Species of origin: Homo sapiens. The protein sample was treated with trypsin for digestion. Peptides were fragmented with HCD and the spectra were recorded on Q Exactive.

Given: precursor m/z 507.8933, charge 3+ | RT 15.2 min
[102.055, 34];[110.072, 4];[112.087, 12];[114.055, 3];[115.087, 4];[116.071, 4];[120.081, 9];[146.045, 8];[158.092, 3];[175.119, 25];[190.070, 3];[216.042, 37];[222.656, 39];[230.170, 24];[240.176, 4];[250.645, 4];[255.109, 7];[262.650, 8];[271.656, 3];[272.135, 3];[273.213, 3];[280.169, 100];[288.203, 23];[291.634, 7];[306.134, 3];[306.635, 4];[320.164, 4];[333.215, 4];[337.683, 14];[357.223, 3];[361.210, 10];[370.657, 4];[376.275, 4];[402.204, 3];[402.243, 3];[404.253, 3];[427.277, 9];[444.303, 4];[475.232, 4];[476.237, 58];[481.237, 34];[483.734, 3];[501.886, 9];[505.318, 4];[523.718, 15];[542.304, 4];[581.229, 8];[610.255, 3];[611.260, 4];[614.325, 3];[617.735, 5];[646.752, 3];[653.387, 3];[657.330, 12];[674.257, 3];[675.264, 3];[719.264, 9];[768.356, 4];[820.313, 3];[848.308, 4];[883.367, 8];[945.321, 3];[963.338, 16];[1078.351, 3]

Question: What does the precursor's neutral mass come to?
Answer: 1520.658 Da [(m/z − 1.00728) × 3].

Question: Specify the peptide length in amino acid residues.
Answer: It contains 9 residues.

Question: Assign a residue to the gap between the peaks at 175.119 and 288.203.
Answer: The spacing of 113.084 matches leucine or isoleucine (L/I), whose residue mass is 113.084.

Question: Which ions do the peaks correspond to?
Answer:
mz,ion
175.119,y1
288.203,y2
444.303,y3
222.656,y3++
280.169,y4++
337.683,y5++
402.204,y6++
523.718,y7++
581.229,y8++
361.210,b1
476.237,b2
719.264,b3
848.308,b4
963.338,b5
617.735,b7++
158.092,y1-NH3
427.277,y3-NH3
542.304,y4-NH3
271.656,y4-NH3++
657.330,y5-NH3
945.321,b5-H2O
333.215,a1
820.313,a4
475.232,precursor-H3PO4+++
501.886,precursor-H2O+++
272.135,internal DR
102.055,imm(E)
112.087,imm(R-NH3)
216.042,imm(Y(ph))
230.170,intact tag

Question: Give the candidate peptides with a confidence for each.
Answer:
1. (+229.16)-MDY(+79.97)EDDRLR, high

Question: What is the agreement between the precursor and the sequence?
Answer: Taking 507.8917 as the calculated m/z, the error equals +3.1 ppm.

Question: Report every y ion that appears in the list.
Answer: y1, y2, y3, y4, y5, y6, y7 and y8.